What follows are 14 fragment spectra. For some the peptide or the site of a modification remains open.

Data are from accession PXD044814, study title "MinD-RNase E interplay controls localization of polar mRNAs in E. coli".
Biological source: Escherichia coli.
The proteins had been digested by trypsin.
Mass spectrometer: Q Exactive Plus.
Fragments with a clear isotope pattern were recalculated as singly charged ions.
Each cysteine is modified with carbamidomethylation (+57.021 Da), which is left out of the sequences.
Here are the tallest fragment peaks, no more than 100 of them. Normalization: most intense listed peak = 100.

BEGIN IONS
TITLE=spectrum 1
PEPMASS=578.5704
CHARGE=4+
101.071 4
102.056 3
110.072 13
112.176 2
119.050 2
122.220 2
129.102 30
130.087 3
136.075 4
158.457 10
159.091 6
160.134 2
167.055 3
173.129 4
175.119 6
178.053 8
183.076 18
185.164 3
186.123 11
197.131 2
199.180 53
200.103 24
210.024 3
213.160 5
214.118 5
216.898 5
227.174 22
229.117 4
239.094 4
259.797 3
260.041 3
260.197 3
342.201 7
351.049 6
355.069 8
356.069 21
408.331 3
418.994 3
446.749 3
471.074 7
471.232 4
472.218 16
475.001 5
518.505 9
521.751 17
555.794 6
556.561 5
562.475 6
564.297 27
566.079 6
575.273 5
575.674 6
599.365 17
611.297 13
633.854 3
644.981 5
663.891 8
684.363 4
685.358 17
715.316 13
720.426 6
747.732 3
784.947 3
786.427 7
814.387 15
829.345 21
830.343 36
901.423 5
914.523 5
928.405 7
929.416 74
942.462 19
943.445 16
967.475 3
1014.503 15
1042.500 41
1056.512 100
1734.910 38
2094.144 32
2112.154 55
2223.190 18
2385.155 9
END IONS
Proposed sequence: AQESQKAELEGIIKQQAAQLK [fairly confident, 90%]
Peak assignments: 101.071 Imm-Q; 102.056 Imm-E; 129.102 y1-H2O; 130.087 y1-NH3; 183.076 b2-NH3; 200.103 b2; 260.197 y2; 599.365 y11²⁺; 663.891 y12²⁺; 720.426 y13²⁺; 784.947 y14²⁺; 786.427 y7; 914.523 y8; 967.475 b9-H2O; 2094.144 y19-H2O; 2112.154 y19; 2223.190 y20-NH3

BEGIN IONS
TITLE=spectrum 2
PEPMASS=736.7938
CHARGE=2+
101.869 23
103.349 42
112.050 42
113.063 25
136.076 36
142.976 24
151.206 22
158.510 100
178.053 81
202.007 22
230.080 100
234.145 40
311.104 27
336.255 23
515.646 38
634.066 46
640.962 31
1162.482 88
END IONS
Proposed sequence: YM[+15.9949]MDNNYQYSK [tentative, 60%]
Peak assignments: 136.076 Imm-Y; 234.145 y2; 311.104 b2; 1162.482 y9

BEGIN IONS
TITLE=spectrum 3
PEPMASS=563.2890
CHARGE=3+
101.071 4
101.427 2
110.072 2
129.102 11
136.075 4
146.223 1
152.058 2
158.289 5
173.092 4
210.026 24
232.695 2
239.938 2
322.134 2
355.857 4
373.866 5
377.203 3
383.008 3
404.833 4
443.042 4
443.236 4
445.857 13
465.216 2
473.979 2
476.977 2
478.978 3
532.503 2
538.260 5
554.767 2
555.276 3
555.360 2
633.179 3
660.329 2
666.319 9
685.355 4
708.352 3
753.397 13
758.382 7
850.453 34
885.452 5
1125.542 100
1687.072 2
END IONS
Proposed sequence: ATPPQSGAQPPARAPGGQ [tentative, 60%]
Peak assignments: 101.071 Imm-Q; 173.092 b2; 377.203 y8²⁺; 753.397 y8; 758.382 y16²⁺; 850.453 y9

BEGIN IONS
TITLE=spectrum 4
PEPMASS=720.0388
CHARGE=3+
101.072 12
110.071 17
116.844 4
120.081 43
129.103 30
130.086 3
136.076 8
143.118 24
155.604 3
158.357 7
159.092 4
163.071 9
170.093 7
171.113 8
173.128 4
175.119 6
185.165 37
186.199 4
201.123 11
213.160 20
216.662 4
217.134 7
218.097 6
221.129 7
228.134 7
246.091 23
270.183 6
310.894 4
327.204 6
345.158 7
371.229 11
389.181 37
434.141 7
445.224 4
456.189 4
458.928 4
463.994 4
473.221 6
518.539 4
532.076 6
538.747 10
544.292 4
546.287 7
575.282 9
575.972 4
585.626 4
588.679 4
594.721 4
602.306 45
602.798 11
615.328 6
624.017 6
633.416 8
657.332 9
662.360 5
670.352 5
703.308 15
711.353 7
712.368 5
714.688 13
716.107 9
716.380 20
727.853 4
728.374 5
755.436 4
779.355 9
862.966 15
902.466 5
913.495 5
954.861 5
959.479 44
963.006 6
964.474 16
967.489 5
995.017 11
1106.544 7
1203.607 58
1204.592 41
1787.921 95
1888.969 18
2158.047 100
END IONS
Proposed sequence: NMVGAVVGVQPFGGEGLSGTGPK [fairly confident, 90%]
Peak assignments: 101.072 Imm-Q; 120.081 Imm-F; 129.103 y1-H2O; 130.086 y1-NH3; 218.097 a2; 221.129 y5-H2O²⁺; 228.134 int. VGA; 246.091 b2; 270.183 int. AVV; 327.204 int. VGAV; 345.158 b3; 445.224 a5; 456.189 b5-NH3; 473.221 b5; 546.287 y6; 602.306 y13²⁺; 657.332 y14-H2O²⁺; 711.353 b8-NH3; 716.380 y8; 728.374 b8; 902.466 y10; 959.479 y11; 1106.544 y12; 1203.607 y13

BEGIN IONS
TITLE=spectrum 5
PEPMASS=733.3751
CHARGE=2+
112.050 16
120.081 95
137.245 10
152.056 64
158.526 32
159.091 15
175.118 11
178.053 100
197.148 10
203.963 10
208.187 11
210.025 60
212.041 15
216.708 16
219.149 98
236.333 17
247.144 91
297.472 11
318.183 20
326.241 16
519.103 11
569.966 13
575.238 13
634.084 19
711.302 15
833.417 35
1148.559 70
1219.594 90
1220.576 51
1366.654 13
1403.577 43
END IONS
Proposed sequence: VFASDIDTEVLEK [fairly confident, 90%]
Peak assignments: 120.081 Imm-F; 219.149 a2; 247.144 b2; 318.183 b3; 833.417 y7; 1148.559 y10; 1219.594 y11; 1366.654 y12

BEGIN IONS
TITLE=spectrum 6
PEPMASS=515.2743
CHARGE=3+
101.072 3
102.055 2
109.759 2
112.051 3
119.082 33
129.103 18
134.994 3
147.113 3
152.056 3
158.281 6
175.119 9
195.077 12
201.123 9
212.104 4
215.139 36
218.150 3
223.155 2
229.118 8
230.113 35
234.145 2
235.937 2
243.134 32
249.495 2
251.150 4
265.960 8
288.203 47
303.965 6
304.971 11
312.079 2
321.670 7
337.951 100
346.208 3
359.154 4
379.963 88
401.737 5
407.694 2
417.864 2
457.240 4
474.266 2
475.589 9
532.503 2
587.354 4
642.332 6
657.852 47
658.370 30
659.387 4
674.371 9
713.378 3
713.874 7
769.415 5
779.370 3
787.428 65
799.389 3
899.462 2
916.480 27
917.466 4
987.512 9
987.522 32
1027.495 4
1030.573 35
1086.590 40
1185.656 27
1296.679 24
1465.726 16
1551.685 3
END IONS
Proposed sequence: TQEVVAQEQKDLR [confident, 99%]
Peak assignments: 101.072 Imm-Q; 102.055 Imm-E; 175.119 y1; 212.104 b2-H2O; 230.113 b2; 288.203 y2; 359.154 b3; 657.852 y11²⁺; 659.387 y5; 899.462 y7-NH3; 916.480 y7; 987.522 y8; 1086.590 y9; 1185.656 y10; 1296.679 y11-H2O

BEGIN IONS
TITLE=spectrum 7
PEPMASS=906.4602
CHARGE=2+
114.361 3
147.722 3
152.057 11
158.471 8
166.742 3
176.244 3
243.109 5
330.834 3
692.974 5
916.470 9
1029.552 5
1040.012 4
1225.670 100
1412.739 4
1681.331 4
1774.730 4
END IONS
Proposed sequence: ASNQGEPVILDINADAGK [tentative, 60%]
Peak assignments: 243.109 int. NQ; 916.470 y9; 1029.552 y10; 1225.670 y12

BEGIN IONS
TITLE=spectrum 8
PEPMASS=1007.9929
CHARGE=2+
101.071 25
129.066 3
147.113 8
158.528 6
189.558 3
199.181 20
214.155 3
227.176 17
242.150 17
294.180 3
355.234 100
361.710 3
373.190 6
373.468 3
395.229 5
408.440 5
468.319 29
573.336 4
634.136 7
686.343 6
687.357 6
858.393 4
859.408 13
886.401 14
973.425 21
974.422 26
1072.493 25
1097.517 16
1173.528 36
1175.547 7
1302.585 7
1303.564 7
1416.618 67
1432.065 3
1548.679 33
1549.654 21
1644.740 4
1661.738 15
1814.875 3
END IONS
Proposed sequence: LIQLMNETVDGDYQTFK [confident, 99%]
Peak assignments: 101.071 Imm-Q; 147.113 y1; 199.181 a2; 214.155 int. IQ-CO; 227.176 b2; 242.150 int. IQ; 294.180 y2; 355.234 b3; 373.190 int. QLM; 395.229 y3; 468.319 b4; 686.343 y5; 858.393 y7; 886.401 y15-NH3²⁺; 973.425 y8; 1072.493 y9; 1173.528 y10; 1302.585 y11; 1416.618 y12

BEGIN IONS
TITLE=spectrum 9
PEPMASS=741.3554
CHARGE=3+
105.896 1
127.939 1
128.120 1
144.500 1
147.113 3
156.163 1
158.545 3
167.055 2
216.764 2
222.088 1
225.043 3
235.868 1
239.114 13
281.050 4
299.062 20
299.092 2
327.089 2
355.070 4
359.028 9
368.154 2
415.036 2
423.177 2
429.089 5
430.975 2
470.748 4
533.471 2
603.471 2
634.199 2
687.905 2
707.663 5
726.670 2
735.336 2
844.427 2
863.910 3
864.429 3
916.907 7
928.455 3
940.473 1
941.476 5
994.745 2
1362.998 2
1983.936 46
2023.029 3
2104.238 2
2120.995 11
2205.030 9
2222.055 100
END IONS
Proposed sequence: THEQTTAAERQTTFNDMIK [fairly confident, 90%]
Peak assignments: 147.113 y1; 239.114 b2; 368.154 b3; 863.910 y15²⁺; 1983.936 y17; 2120.995 y18; 2222.055 prec

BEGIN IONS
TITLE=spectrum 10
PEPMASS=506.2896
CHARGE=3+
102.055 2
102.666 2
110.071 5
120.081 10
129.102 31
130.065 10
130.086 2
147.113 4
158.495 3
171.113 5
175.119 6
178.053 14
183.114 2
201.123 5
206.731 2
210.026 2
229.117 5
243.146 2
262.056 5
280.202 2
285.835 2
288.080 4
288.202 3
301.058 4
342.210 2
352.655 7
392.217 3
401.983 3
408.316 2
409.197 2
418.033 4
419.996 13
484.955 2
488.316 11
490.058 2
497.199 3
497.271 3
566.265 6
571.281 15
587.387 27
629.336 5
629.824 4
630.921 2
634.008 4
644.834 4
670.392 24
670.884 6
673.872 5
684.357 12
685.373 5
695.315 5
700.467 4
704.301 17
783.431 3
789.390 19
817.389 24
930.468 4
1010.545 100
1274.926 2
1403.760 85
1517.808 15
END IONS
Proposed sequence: LGM[+15.9949]DRDIIVNKVK [confident, 99%]
Peak assignments: 129.102 y1-H2O; 130.086 y1-NH3; 147.113 y1; 171.113 b2; 342.210 int. VNK; 352.655 b6²⁺; 409.197 b7²⁺; 484.955 prec-CH4SO³⁺; 488.316 y4; 587.387 y5; 673.872 y11²⁺; 700.467 y6; 704.301 b6; 789.390 a7; 817.389 b7; 930.468 b8; 1403.760 y12

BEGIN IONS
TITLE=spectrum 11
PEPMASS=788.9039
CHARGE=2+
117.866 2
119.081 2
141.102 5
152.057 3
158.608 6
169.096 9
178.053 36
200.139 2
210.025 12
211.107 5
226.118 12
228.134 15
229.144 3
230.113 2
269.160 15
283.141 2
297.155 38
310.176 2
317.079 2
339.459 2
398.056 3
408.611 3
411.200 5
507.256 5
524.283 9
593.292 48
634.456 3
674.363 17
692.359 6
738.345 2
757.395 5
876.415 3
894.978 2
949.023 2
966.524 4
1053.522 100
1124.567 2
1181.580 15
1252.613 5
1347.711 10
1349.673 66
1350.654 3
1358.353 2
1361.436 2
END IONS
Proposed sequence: INPAGAPTYVPGEYK [confident, 99%]
Peak assignments: 141.102 int. PA-CO; 169.096 int. PA; 200.139 a2; 211.107 b2-NH3; 226.118 int. PAG; 228.134 b2; 283.141 int. NPA; 297.155 int. PAGA; 310.176 y2; 507.256 b6-NH3; 524.283 b6; 593.292 y5; 692.359 y6; 1053.522 y9; 1124.567 y10; 1181.580 y11; 1252.613 y12; 1349.673 y13

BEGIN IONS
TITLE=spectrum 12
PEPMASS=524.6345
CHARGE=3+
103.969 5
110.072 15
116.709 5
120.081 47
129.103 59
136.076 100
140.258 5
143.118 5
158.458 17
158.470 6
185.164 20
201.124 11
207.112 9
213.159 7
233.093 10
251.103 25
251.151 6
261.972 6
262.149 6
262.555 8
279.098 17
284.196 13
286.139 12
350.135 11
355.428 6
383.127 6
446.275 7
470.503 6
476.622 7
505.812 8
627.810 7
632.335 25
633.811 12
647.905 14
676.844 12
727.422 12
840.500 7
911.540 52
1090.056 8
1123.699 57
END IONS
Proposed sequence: YDAVLVAIGRVPNGK [confident, 99%]
Peak assignments: 129.103 y1-H2O; 136.076 Imm-Y; 185.164 int. VL-CO; 213.159 int. VL; 251.103 a2; 279.098 b2; 284.196 int. AVL; 286.139 int. DAV; 350.135 b3; 505.812 y10²⁺; 727.422 y7; 840.500 y8; 911.540 y9; 1123.699 y11

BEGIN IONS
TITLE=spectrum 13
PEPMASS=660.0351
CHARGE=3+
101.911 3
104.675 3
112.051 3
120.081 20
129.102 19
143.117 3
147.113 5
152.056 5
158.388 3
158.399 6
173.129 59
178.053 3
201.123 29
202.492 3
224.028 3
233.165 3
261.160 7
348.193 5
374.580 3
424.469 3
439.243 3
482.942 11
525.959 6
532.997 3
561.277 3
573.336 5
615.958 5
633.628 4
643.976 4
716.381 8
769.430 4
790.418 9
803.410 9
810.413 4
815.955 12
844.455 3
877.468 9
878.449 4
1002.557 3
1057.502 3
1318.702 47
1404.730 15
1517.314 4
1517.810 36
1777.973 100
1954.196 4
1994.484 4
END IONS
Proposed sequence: TVFLIGGAKDVPYDEIIK [fairly confident, 90%]
Peak assignments: 120.081 Imm-F; 129.102 y1-H2O; 147.113 y1; 173.129 a2; 201.123 b2; 233.165 int. FL-CO; 261.160 int. FL; 348.193 b3; 439.243 y7²⁺; 803.410 b15²⁺; 815.955 y15²⁺; 877.468 y7; 1002.557 b10; 1404.730 y13; 1517.810 y14; 1777.973 y16

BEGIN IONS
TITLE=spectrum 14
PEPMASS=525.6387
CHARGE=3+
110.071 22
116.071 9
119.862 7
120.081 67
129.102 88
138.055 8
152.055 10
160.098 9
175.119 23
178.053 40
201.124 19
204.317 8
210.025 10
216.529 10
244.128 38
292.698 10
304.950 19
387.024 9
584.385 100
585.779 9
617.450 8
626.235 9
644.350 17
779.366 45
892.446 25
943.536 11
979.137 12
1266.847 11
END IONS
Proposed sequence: NHEIIGDIVPLAKR [fairly confident, 90%]
Peak assignments: 110.071 Imm-H; 175.119 y1; 292.698 y5²⁺; 584.385 y5; 779.366 b7; 892.446 b8